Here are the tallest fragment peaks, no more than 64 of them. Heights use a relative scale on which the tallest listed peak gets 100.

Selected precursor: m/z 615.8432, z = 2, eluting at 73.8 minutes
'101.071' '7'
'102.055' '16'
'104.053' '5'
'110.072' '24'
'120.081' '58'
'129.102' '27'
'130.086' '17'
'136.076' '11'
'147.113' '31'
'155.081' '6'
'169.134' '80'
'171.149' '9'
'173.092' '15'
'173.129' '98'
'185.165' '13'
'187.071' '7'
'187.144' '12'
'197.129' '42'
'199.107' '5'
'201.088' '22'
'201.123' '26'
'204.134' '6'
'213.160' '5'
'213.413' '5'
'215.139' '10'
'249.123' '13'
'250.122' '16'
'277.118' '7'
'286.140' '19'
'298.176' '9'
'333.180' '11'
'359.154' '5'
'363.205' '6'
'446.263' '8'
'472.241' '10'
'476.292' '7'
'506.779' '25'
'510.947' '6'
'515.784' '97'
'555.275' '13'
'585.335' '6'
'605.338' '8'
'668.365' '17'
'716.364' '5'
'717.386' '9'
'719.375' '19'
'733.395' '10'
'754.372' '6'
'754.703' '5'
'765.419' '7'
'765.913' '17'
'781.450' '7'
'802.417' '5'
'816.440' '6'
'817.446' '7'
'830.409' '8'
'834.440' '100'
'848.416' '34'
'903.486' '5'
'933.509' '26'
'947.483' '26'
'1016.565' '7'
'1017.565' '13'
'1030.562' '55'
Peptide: SIPVTQELICK, probability 99%
Modified residues: none | Molecular formula: C54H95N13O17S | Monoisotopic mass: 1229.6690 Da | Precursor error: +2.3 ppm | Cleavages seen: 9 of 10 | Protein's organism: Mus musculus | Measured neutral mass: 1229.672 Da | Order not shown by the fragments: S1-I2
Fragment assignments: 101.071 (immonium Q); 102.055 (immonium E); 129.102 (y1-H2O); 130.086 (y1-NH3); 147.113 (y1); 169.134 (internal PV-CO); 173.129 (a2); 197.129 (internal PV); 201.123 (b2); 250.122 (y2); 298.176 (b3); 359.154 (internal TQE); 363.205 (y3); 472.241 (internal TQEL); 476.292 (y4); 506.779 (y9-H2O 2+); 515.784 (y9 2+); 555.275 (internal PVTQE); 605.338 (y5); 668.365 (internal PVTQEL); 716.364 (y6-NH3); 733.395 (y6); 834.440 (y7); 933.509 (y8); 1030.562 (y9)
Probably co-isolated: ADVVESWIGEK, charge 2, m/z 616.81; its peaks: 187.071 (b2); 286.140 (b3); 446.263 (y4); 719.375 (y6); 848.416 (y7); 947.483 (y8)

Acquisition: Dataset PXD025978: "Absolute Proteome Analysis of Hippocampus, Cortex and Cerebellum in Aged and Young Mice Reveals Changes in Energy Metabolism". Taxon: Mus musculus. The sample: strain: C57BL/10J; extract: SDS lysate, MED FASP LysC and trypsin digest. The sample was digested using trypsin. MS instrument: Q Exactive HF | fragmentation: HCD.